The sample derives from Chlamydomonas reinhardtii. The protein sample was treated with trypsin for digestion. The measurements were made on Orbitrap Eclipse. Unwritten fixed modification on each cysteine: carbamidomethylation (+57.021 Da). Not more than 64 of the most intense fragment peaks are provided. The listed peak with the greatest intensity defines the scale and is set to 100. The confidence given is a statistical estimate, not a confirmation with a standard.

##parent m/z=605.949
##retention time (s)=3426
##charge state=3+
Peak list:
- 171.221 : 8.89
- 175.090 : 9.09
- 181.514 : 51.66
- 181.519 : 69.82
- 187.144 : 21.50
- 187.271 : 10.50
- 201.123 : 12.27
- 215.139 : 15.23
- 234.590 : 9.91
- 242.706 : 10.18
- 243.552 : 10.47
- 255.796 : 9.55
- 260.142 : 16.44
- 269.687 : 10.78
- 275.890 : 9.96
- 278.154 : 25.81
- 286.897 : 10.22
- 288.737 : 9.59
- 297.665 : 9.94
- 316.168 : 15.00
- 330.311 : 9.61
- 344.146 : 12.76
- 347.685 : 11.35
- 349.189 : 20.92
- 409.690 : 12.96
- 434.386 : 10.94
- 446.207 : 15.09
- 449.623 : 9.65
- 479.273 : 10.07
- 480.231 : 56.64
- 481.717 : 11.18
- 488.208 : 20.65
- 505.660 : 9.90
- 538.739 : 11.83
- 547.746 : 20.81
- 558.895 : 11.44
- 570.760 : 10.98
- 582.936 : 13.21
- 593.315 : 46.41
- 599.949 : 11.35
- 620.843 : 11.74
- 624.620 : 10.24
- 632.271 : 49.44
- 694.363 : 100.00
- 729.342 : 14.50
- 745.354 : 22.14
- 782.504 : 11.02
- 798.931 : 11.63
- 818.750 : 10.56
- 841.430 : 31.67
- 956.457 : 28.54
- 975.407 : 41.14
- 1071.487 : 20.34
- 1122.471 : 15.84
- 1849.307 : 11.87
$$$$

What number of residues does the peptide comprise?
Residues: 16.

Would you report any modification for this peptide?
Nope.

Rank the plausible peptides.
MKDAGELDDFTIMAMK (0.99)

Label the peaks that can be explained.
694.363 is y6, 480.231 is y4, 632.271 is b6, 593.315 is y5, 975.407 is b9, 841.430 is y7, 956.457 is y8, 278.154 is y2, 745.354 is b7, 187.144 is internal TI-28, 349.189 is y3, 488.208 is b9^2+, 1071.487 is y9, 260.142 is b2, 1122.471 is b10, 215.139 is internal TI, 446.207 is b4, 316.168 is internal IMA, 344.146 is internal LDD, 347.685 is y6^2+, 599.949 is prec-18^3+

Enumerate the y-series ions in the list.
y2, y3, y4, y5, y6, y7, y8 and y9.

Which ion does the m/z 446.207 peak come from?
mz=446.207; ion=b4; description=the first 4 residues (MKDA), charge 1+

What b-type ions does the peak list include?
b2, b4, b6, b7, b9 and b10.